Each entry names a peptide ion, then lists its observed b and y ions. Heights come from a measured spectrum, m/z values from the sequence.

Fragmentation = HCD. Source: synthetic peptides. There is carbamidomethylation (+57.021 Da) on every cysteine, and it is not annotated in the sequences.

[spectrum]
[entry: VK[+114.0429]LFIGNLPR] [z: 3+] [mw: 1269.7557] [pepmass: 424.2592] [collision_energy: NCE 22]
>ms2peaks
175.119 ... 4 <y1>
193.132 ... 3 <y3^2+>
250.153 ... 5 <y4^2+>
272.172 ... 41 <y2>
278.664 ... 7 <y5^2+>
301.687 ... 4 <b4^2+>
335.206 ... 5 <y6^2+>
342.214 ... 3 <b2>
385.256 ... 18 <y3>
386.739 ... 2 <b6^2+>
455.298 ... 6 <b3>
499.299 ... 34 <y4>
500.303 ... 10 <b8^2+>
556.320 ... 100 <y5>
586.351 ... 4 <y9^2+>
602.366 ... 84 <b4>
669.404 ... 7 <y6>
715.450 ... 13 <b5>
772.472 ... 10 <b6>
886.515 ... 14 <b7>

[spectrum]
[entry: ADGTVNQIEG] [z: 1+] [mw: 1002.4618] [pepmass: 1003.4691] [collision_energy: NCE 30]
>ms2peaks
187.071 ... 31 <b2>
318.166 ... 28 <y3>
345.140 ... 54 <b4>
444.209 ... 34 <b5>
558.252 ... 33 <b6>
686.310 ... 100 <b7>

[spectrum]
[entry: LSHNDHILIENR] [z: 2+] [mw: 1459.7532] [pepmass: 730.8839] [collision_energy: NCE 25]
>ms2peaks
175.119 ... 8 <y1>
201.123 ... 2 <b2>
289.162 ... 29 <y2>
338.182 ... 16 <b3>
418.204 ... 21 <y3>
452.225 ... 10 <b4>
531.289 ... 15 <y4>
562.296 ... 6 <y9^2+>
567.252 ... 18 <b5>
630.826 ... 100 <y10^2+>
644.373 ... 34 <y5>
674.342 ... 34 <y11^2+>
704.311 ... 14 <b6>
757.457 ... 14 <y6>
817.395 ... 21 <b7>
894.516 ... 30 <y7>
930.479 ... 14 <b8>
1009.543 ... 15 <y8>
1043.563 ... 15 <b9>
1123.585 ... 21 <y9>
1172.606 ... 16 <b10>
1286.649 ... 4 <b11>

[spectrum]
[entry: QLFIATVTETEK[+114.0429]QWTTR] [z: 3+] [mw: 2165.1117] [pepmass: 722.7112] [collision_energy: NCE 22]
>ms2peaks
175.119 ... 3 <y1>
242.150 ... 17 <b2>
276.167 ... 4 <y2>
377.214 ... 8 <y3>
389.218 ... 8 <b3>
467.249 ... 2 <y6^2+>
502.302 ... 3 <b4>
563.294 ... 8 <y4>
573.340 ... 1 <b5>
582.294 ... 7 <y8^2+>
646.815 ... 3 <y9^2+>
691.352 ... 8 <y5>
697.339 ... 16 <y10^2+>
746.873 ... 15 <y11^2+>
797.397 ... 43 <y12^2+>
802.420 ... 1 <b13^2+>
832.916 ... 100 <y13^2+>
889.458 ... 32 <y14^2+>
933.490 ... 5 <y6>
962.992 ... 59 <y15^2+>
1019.534 ... 3 <y16^2+>
1062.533 ... 3 <y7>
1163.580 ... 5 <y8>
1292.623 ... 2 <y9>
1393.671 ... 2 <y10>

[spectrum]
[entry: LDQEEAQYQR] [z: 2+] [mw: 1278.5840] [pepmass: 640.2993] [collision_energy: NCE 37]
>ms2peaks
175.119 ... 76 <y1>
229.118 ... 45 <b2>
303.178 ... 41 <y2>
357.177 ... 21 <b3>
466.241 ... 72 <y3>
486.219 ... 6 <b4>
594.299 ... 51 <y4>
665.337 ... 100 <y5>
794.379 ... 82 <y6>
923.422 ... 42 <y7>
1166.507 ... 9 <y9>

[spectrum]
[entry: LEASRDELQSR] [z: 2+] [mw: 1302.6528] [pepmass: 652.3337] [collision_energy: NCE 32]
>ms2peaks
175.119 ... 35 <y1>
243.134 ... 30 <b2>
262.151 ... 7 <y2>
314.171 ... 6 <b3>
503.294 ... 23 <y4>
531.270 ... 100 <y9^2+>
557.304 ... 8 <b5>
632.336 ... 29 <y5>
672.331 ... 19 <b6>
747.363 ... 12 <y6>
801.374 ... 15 <b7>
914.458 ... 14 <b8>
1042.516 ... 12 <b9>
1129.548 ... 18 <b10>

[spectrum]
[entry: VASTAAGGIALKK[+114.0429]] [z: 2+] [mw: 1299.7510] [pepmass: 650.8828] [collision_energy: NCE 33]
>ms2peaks
171.113 ... 35 <b2>
258.145 ... 13 <b3>
261.156 ... 26 <y1>
359.193 ... 4 <b4>
389.251 ... 62 <y2>
430.230 ... 10 <b5>
436.272 ... 1 <y8^2+>
471.790 ... 2 <y9^2+>
501.267 ... 4 <b6>
502.335 ... 33 <y3>
558.288 ... 2 <b7>
565.830 ... 4 <y11^2+>
573.372 ... 46 <y4>
601.349 ... 3 <y12^2+>
615.310 ... 4 <b8>
686.456 ... 17 <y5>
743.477 ... 31 <y6>
800.499 ... 100 <y7>
871.536 ... 92 <y8>
942.573 ... 44 <y9>
1043.621 ... 18 <y10>
1130.653 ... 24 <y11>
1201.690 ... 6 <y12>

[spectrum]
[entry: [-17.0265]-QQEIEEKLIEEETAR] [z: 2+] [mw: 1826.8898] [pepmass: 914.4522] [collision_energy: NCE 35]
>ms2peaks
175.119 ... 14 <y1>
240.098 ... 55 <b2>
246.156 ... 4 <y2>
347.204 ... 14 <y3>
369.140 ... 100 <b3>
476.246 ... 17 <y4>
482.225 ... 28 <b4>
544.801 ... 7 <y9^2+>
605.289 ... 22 <y5>
609.322 ... 4 <y10^2+>
611.267 ... 10 <b5>
673.844 ... 4 <y11^2+>
730.386 ... 5 <y12^2+>
734.332 ... 51 <y6>
740.310 ... 2 <b6>
794.907 ... 1 <y13^2+>
847.416 ... 65 <y7>
960.500 ... 79 <y8>
981.489 ... 14 <b8>
1088.595 ... 38 <y9>
1094.573 ... 4 <b9>
1217.637 ... 34 <y10>
1346.680 ... 37 <y11>
1459.764 ... 6 <y12>